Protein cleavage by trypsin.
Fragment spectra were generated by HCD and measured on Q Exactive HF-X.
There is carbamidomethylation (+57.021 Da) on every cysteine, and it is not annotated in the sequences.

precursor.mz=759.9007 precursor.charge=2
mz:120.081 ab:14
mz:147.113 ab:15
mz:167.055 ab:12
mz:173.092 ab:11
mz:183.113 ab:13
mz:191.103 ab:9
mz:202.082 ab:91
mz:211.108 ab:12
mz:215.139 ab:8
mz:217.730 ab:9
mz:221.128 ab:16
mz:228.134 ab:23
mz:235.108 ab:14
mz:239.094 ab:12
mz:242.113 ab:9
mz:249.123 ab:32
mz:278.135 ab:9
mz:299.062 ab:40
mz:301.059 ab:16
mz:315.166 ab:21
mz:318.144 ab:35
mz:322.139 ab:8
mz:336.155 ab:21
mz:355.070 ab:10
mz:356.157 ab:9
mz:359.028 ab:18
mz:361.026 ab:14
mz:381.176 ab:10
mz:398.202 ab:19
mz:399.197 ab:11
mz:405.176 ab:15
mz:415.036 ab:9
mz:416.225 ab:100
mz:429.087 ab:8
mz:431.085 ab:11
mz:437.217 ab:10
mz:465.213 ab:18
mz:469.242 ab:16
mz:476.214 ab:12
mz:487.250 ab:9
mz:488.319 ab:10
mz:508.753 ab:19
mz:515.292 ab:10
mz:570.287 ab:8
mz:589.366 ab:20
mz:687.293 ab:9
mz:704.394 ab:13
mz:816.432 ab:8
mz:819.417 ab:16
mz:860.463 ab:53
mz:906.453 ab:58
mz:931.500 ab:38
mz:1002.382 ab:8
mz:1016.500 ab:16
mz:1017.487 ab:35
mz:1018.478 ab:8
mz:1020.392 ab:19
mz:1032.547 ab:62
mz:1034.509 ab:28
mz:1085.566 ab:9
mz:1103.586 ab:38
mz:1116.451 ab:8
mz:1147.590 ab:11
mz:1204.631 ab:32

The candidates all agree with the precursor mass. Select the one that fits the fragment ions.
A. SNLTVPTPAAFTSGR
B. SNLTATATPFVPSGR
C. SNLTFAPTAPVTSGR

Best fit: B

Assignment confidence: 0.99
Fragment annotation: 416.225 [y4]; 202.082 [b2]; 1032.547 [y10]; 860.463 [y8]; 931.500 [y9]; 1204.631 [y12]; 228.134 [int(NL)]; 315.166 [b3]; 398.202 [b4-H2O]; 469.242 [b5-H2O]; 120.081 [Imm-F]; 399.197 [y4-NH3]; 173.092 [int(TA)]; 515.292 [y5]; 1085.566 [b11-H2O]; 487.250 [b5]; 242.113 [int(PSG)]; 215.139 [int(LT)]; 570.287 [b6-H2O]